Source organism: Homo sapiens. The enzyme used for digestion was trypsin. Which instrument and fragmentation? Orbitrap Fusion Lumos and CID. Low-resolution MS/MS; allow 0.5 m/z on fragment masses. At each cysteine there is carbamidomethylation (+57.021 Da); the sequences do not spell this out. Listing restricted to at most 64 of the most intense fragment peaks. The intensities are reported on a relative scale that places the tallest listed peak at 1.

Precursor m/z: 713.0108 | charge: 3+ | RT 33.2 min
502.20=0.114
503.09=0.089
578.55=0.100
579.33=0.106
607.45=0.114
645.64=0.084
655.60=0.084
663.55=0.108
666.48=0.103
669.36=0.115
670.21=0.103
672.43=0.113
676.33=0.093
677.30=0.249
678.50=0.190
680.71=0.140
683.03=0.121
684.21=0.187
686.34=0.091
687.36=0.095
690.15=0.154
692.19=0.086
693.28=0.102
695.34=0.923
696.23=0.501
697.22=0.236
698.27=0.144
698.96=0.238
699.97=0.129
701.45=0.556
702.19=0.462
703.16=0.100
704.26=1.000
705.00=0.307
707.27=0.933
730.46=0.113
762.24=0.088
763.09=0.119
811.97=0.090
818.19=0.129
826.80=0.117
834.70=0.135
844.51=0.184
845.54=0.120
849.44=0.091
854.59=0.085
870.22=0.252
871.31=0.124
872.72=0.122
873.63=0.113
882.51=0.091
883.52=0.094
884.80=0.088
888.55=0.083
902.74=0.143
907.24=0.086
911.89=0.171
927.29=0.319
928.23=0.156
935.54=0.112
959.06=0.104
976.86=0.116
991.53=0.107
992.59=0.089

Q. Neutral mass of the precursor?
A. Evaluating 3 × (m/z − 1.00728) gives 2136.011 Da.

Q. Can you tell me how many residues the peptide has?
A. Length: 18 residues.

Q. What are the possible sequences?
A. QGVNSQKPCFFNSYYIGK (very strong, 99%)

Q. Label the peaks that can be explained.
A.
730.46,y6
844.51,y7
991.53,y8
927.29,y15^2+
704.26,b12^2+
695.34,b12-H2O^2+
707.27,precursor-H2O^3+
845.54,y7 isotope